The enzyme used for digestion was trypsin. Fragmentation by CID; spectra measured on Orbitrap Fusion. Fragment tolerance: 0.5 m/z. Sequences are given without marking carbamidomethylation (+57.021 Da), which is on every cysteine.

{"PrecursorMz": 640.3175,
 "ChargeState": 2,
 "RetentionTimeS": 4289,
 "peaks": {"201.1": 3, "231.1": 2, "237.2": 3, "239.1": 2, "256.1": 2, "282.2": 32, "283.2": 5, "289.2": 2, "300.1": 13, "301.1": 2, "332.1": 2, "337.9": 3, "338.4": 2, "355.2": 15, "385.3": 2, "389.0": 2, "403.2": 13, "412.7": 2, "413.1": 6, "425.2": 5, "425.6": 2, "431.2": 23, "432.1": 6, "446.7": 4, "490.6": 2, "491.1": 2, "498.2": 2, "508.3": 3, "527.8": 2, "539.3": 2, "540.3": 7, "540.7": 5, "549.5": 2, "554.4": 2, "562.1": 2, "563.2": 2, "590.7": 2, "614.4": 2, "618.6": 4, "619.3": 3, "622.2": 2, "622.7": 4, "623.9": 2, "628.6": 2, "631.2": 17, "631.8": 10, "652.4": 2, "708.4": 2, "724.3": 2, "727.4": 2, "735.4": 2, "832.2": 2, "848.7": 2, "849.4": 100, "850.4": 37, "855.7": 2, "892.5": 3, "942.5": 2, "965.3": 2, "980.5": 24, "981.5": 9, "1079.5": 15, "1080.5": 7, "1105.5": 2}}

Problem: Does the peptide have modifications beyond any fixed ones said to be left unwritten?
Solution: None.

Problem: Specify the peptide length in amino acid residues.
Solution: It contains 11 residues.

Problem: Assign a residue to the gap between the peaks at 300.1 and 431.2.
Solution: Measured gap 131.1 versus residue mass 131.0: a match to methionine (M).

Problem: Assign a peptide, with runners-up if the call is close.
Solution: VTVMPDEGIYR (prob. 99%)

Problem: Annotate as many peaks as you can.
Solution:
- 508.3: y4
- 849.4: y7
- 425.2: y7++
- 980.5: y8
- 1079.5: y9
- 540.3: y9++
- 201.1: b2
- 300.1: b3
- 431.2: b4
- 942.5: b9
- 1105.5: b10
- 619.3: y5-H2O
- 282.2: b3-H2O
- 413.1: b4-H2O
- 403.2: a4
- 631.2: precursor-H2O++
- 432.1: b4 M+1
- 850.4: y7 M+1
- 981.5: y8 M+1
- 1080.5: y9 M+1